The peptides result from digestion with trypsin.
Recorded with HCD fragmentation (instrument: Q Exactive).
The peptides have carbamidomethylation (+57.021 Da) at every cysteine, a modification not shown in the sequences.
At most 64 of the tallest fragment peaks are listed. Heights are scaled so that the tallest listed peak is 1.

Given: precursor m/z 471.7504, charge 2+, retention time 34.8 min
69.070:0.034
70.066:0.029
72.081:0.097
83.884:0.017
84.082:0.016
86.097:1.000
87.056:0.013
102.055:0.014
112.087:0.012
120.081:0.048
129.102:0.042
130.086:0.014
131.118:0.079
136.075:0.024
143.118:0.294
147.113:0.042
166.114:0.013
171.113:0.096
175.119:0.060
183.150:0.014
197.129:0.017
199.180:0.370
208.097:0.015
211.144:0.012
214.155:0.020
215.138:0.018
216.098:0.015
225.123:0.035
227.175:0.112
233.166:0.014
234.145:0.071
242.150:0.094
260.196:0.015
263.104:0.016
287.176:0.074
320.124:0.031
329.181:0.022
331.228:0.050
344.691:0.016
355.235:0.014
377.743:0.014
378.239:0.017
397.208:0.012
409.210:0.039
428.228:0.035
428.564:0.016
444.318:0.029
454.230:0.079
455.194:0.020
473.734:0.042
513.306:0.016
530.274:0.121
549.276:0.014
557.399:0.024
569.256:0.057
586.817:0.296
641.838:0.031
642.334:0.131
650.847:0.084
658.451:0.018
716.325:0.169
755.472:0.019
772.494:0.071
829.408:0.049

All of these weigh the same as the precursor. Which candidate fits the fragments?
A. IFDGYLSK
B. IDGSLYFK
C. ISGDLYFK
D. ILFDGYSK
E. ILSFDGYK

D
Totals of matched b and y ions: 3 for A, 3 for B, 2 for C, 8 for D and 4 for E.

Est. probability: 0.99
Marked peaks:
imm. K-NH3 84.082
imm. L/I 86.097
imm. F 120.081
y1-H2O 129.102
y1-NH3 130.086
imm. Y 136.075
y1 147.113
a2 199.180
b2 227.175
y2 234.145
FD internal 263.104
FDG internal 320.124
y3 397.208
y4 454.230
y5 569.256
y6 716.325
y7 829.408